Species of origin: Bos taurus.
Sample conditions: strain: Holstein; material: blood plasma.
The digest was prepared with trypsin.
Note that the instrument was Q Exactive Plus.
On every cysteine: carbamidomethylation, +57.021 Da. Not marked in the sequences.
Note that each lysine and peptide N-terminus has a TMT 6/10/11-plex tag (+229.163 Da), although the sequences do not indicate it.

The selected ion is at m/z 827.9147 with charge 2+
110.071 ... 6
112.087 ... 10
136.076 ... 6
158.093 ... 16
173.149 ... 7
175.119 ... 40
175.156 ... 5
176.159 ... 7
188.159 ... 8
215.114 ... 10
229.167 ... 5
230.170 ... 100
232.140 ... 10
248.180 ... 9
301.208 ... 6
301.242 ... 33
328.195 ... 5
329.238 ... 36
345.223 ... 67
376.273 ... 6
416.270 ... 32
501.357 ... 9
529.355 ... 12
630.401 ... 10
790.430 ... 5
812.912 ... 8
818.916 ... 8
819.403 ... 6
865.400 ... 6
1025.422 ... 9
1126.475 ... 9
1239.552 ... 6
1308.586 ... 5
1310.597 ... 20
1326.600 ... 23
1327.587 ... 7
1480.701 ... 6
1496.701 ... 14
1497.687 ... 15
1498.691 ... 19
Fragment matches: 230.170 intact tag, 345.223 y3, 175.119 y1, 329.238 b1, 301.242 a1, 416.270 b2, 1326.600 y13, 1310.597 b11, 158.093 y1-NH3, 529.355 b3, 630.401 b4, 232.140 y2, 215.114 y2-NH3, 112.087 imm. R-NH3, 501.357 a3, 1025.422 y10, 1126.475 y11, 818.916 p-H2O 2+, 819.403 p-NH3 2+, 1239.552 y12, 865.400 y9, 1480.701 b13, 328.195 y3-NH3, 1308.586 y13-H2O, 790.430 b5
Leading candidate: VSITCSGSSSN[Deamidated]IGR
Match probability: 99%
Molecular formula: C63[13C]4H116N19[15N]O26S | Precursor mass error: -2.8 ppm | Matched intensity: 79% | Bond coverage: 8 of 13 | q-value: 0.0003